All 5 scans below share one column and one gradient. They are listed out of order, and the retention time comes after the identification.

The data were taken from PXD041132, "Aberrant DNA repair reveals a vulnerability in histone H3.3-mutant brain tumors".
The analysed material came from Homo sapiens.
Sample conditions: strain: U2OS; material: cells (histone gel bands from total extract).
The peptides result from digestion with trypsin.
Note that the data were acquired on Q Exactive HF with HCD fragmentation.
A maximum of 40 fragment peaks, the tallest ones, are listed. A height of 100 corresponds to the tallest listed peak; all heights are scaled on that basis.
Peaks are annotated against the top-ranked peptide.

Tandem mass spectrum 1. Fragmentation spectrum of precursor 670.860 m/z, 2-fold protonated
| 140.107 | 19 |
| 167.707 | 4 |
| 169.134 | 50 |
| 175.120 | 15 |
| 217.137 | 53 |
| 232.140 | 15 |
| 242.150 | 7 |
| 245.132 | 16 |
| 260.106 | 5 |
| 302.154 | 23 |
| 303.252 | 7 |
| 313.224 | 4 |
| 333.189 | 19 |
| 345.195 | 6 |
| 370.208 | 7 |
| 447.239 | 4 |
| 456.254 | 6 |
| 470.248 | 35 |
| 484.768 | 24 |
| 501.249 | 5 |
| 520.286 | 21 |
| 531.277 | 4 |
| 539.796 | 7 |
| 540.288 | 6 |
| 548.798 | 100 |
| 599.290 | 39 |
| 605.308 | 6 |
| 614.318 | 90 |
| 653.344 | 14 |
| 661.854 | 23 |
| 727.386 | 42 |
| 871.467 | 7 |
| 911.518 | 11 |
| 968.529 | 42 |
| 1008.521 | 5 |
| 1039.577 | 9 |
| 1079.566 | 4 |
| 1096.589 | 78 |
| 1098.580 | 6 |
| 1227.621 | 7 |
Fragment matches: 175.120 y1 +R, 232.140 y2 +G, 333.189 y3 +T, 470.248 y4 +H, 599.290 y5 +E, 727.386 y6 +K, 456.254 y7(2+) +K(prop), 968.529 y8 +G, 484.768 y8(2+), 520.286 y9(2+) +A, 1096.589 y10 +G, 548.798 y10(2+), 1227.621 y11 +M, 614.318 y11(2+), 245.132 b2 +LM, 302.154 b3 +G, 871.467 b8, 1079.566 y10-NH3, 539.796 y10-H2O(2+), 540.288 y10-NH3(2+), 605.308 y11-H2O(2+), 217.137 a2, 661.854 precursor-H2O(2+), 242.150 internal GK(prop), 260.106 internal MGA, 313.224 internal K(prop)K, 370.208 internal GAGK(prop)
Putative IDs:
1. LMGAGK(prop)KEHTGR	0.90
Retention time: 31.3 min

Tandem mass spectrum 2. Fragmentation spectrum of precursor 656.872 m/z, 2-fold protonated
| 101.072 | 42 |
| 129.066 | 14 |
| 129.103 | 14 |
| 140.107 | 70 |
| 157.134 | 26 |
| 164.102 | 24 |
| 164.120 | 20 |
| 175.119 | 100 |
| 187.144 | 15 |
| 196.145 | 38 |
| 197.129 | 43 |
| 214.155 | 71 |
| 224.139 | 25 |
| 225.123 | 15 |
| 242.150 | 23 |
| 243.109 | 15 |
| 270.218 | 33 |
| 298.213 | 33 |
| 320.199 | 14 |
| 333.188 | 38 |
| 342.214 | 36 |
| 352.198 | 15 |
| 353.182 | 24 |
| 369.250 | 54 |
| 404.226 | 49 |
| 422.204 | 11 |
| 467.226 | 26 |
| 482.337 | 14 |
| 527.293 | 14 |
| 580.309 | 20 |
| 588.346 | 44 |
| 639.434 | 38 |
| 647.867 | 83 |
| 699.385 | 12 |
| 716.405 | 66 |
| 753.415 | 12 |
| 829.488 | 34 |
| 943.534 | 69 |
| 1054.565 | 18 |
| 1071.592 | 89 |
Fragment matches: 175.119 y1 +R, 333.188 y3 +GT, 404.226 y4 +A, 588.346 y5 +K(prop), 716.405 y6 +Q, 829.488 y7 +L, 943.534 y8 +N, 1071.592 y9 +Q, 242.150 b2 +QI, 699.385 y6-NH3, 1054.565 y9-NH3, 527.293 y9-H2O(2+), 224.139 b2-H2O, 225.123 b2-NH3, 352.198 b3-H2O, 353.182 b3-NH3, 467.226 b4-NH3, 580.309 b5-NH3, 101.072 a1, 214.155 a2, 342.214 a3, 647.867 precursor-H2O(2+), 129.066 internal AG, 243.109 internal QN
Putative IDs:
1. QIQNLQK(prop)AGTR	0.90
Retention time: 38.4 min

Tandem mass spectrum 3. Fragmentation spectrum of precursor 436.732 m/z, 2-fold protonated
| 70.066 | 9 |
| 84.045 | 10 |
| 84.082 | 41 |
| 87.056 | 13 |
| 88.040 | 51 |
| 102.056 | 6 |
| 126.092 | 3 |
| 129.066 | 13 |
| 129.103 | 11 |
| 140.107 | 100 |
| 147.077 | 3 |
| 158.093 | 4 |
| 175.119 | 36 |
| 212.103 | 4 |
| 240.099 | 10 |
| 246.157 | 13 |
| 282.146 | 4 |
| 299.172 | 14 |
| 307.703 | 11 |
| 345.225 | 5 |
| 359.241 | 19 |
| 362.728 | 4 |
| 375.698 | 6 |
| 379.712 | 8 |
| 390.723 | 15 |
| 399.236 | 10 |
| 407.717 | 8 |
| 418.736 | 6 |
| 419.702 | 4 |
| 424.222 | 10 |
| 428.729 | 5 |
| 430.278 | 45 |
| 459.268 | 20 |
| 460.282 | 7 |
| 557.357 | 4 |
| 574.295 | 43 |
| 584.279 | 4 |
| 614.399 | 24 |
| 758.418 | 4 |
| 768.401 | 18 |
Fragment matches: 175.119 y1 +R, 246.157 y2 +A, 345.225 y3 +V, 459.268 y4 +N, 574.295 y5 +D, 758.418 y6 +K(prop), 379.712 y6(2+), 299.172 b2 +NK(prop), 158.093 y1-NH3, 282.146 b2-NH3, 87.056 a1, 88.040 imm(D)
Putative IDs:
1. NK(prop)DNVAR	0.90
Retention time: 28.0 min

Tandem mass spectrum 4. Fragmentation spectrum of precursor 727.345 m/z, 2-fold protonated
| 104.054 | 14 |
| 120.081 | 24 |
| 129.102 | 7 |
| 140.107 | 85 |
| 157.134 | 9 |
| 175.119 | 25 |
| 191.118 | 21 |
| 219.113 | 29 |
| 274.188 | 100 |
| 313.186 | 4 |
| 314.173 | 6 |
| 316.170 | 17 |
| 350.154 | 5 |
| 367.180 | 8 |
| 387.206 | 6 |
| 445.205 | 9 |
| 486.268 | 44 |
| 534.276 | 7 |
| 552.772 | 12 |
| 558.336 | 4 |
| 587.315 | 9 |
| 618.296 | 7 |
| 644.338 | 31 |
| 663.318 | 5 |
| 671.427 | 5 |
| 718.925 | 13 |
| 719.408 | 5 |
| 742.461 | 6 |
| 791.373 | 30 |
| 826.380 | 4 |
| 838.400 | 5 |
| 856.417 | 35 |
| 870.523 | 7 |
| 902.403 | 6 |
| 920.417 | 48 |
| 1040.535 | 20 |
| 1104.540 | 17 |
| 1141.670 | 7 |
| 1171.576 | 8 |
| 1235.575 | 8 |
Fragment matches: 175.119 y1 +R, 274.188 y2 +V, 486.268 y4 +PD, 587.315 y5 +T, 644.338 y6 +G, 791.373 y7 +M(ox), 920.417 y8 +E, 1104.540 y9 +K(prop), 552.772 y9(2+), 1235.575 y10 +M, 618.296 y10(2+), 219.113 b2 +FA, 350.154 b3 +M, 534.276 b4 +K(prop), 663.318 b5 +E, 856.417 y8-CH4SO, 902.403 y8-H2O, 1040.535 y9-CH4SO, 1171.576 y10-CH4SO, 191.118 a2, 314.173 internal K(prop)E, 316.170 internal MK(prop), 387.206 internal AMK(prop), 104.054 imm(M), 120.081 imm(F)
Putative IDs:
1. FAMK(prop)EM(ox)GTPDVR	0.90
Retention time: 46.4 min

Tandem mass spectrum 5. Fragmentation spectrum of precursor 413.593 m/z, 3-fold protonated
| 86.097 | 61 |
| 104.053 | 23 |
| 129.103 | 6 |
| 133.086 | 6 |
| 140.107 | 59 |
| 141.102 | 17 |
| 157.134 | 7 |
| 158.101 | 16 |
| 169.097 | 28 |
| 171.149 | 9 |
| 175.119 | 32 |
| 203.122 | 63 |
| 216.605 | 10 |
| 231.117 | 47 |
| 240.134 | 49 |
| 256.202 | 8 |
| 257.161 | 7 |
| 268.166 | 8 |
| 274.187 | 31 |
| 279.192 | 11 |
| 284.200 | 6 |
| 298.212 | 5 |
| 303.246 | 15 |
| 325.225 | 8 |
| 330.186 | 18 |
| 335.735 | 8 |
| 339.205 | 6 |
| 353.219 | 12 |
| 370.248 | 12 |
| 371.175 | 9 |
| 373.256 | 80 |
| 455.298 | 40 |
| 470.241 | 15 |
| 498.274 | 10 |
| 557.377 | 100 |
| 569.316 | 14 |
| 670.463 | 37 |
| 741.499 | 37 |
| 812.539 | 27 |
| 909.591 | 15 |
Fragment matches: 175.119 y1 +R, 274.187 y2 +V, 373.256 y3 +V, 557.377 y4 +K(prop), 279.192 y4(2+), 670.463 y5 +L, 335.735 y5(2+), 741.499 y6 +A, 812.539 y7 +A, 909.591 y8 +P, 455.298 y8(2+), 231.117 b2 +MV, 330.186 b3 +V, 498.274 b5 +PA, 569.316 b6 +A, 257.161 y2-NH3, 203.122 a2, 141.102 internal PA-CO, 169.097 internal PA, 240.134 internal PAA, 256.202 internal K(prop)V-CO, 268.166 internal VPA, 284.200 internal K(prop)V, 298.212 internal LK(prop), 339.205 internal VPAA, 353.219 internal PAAL, 86.097 imm(L/I), 104.053 imm(M)
Putative IDs:
1. MVVPAALK(prop)VVR	0.90
Retention time: 58.9 min